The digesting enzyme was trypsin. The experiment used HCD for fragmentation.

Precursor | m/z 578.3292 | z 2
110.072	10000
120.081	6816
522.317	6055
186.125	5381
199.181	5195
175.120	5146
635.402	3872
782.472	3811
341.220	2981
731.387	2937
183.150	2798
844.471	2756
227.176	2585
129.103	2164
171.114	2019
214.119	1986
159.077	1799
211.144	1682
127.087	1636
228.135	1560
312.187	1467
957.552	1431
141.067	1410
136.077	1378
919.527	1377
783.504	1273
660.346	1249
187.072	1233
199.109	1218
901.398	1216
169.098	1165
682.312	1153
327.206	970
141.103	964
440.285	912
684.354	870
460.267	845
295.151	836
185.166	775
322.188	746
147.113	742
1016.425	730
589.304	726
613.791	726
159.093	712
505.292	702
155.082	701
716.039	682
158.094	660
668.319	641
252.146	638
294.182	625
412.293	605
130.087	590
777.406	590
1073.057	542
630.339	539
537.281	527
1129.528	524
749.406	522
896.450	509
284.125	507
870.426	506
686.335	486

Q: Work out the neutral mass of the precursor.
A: 1154.644 Da, the result of (m/z minus 1.00728) times 2.

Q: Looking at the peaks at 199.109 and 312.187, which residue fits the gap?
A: The gap equals 113.078 and corresponds to leucine or isoleucine (L/I), which has a residue mass of 113.084.

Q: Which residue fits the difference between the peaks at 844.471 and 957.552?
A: Here the gap is 113.081, a match for leucine or isoleucine (L/I) with its residue mass of 113.084.

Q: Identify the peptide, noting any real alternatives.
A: TPLLAAWVER
Confidence: 0.98

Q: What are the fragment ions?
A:
y1-NH3 158.09
immonium W 159.09
a2 171.11
y1 175.12
b2 199.11
b3-H2O 294.18
b3 312.19
y4 589.30
y5 660.35
y6 731.39
y7 844.47
y8 957.55
Further peaks fit a co-eluting peptide: IINVIGEPIDERGDINTDHFLPIHR/5 at m/z 577.51, with b2 227.18, b3 341.22, b4 440.29, y4 522.32, y5 635.40, y6 782.47, y7 919.53